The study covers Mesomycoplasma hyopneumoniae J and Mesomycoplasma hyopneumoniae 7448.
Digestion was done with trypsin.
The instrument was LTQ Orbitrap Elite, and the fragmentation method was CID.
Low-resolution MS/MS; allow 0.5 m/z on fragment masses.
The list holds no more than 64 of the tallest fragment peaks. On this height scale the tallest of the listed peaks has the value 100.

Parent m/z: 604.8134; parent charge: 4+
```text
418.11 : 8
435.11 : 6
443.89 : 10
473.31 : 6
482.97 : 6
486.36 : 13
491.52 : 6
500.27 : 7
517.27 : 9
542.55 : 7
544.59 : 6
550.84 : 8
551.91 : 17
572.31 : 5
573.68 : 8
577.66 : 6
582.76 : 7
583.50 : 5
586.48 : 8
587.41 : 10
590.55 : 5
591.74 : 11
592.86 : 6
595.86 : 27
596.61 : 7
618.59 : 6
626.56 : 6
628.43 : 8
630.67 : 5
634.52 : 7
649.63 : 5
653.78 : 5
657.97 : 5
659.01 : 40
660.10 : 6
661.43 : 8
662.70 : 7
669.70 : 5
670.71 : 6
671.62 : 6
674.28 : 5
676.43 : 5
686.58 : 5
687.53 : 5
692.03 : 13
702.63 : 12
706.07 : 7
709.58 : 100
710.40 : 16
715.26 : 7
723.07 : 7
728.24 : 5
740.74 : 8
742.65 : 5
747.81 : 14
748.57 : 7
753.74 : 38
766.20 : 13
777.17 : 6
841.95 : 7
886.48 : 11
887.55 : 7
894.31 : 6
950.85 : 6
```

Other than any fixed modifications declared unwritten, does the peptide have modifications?
None.

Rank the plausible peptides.
SADNQNKQITDVSKISGLVNER (0.99)

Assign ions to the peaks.
418.11 y3+, 443.89 b8++, 517.27 y4+, 550.84 b10++, 551.91 y10++, 659.01 y12++, 709.58 y13++, 753.74 y20+++, 766.20 y14++, 886.48 b8+

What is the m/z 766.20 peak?
Peak at m/z 766.20, assigned y14++: the last 14 residues (ITDVSKISGLVNER), charge 2+.